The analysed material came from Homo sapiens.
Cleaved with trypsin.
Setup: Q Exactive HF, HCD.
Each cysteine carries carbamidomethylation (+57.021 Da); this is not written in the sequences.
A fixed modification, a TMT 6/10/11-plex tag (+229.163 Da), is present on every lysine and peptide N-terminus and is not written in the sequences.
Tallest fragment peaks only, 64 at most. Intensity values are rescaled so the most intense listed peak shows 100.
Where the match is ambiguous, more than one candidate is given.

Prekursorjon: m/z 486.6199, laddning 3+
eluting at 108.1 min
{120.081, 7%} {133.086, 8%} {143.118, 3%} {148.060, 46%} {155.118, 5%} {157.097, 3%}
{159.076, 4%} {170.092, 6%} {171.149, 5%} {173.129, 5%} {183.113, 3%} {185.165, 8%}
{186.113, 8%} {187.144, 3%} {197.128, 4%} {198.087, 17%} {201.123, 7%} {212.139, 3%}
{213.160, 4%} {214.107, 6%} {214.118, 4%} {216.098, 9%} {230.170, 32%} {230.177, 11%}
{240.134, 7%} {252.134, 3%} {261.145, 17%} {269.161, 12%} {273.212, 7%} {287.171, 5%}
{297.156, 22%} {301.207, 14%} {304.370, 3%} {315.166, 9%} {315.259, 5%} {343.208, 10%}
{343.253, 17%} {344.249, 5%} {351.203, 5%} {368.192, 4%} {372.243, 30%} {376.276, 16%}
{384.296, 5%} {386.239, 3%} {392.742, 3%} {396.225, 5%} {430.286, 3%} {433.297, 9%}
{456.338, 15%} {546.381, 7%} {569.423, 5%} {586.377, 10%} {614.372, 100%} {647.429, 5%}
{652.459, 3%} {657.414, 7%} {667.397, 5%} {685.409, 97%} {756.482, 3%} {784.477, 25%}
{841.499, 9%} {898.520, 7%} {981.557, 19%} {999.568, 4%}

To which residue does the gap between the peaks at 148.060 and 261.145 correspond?
Observed 113.085, residue mass 113.084, matched to leucine or isoleucine (L/I).

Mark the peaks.
148.060: y1+ +E | 261.145: y2+ +L | 301.207: b1+ +A | 372.243: b2+ +A | 614.372: b4+ +LE | 685.409: b5+ +A | 784.477: b6+ +V | 841.499: b7+ +G | 898.520: b8+ +G | 999.568: b9+ +T | 667.397: b5-H2O+ | 981.557: b9-H2O+ | 273.212: a1+ | 344.249: a2+ | 586.377: a4+ | 657.414: a5+ | 756.482: a6+ | 157.097: internal VG | 159.076: internal GT | 173.129: internal TV-CO | 183.113: internal TV-H2O | 185.165: internal VL-CO | 198.087: internal GGT-H2O | 201.123: internal TV | 213.160: internal VL | 214.118: internal VGG | 216.098: internal GGT | 315.166: internal VGGT | 230.170: intact tag

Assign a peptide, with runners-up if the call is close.
AALEAVGGTVVLE - very strong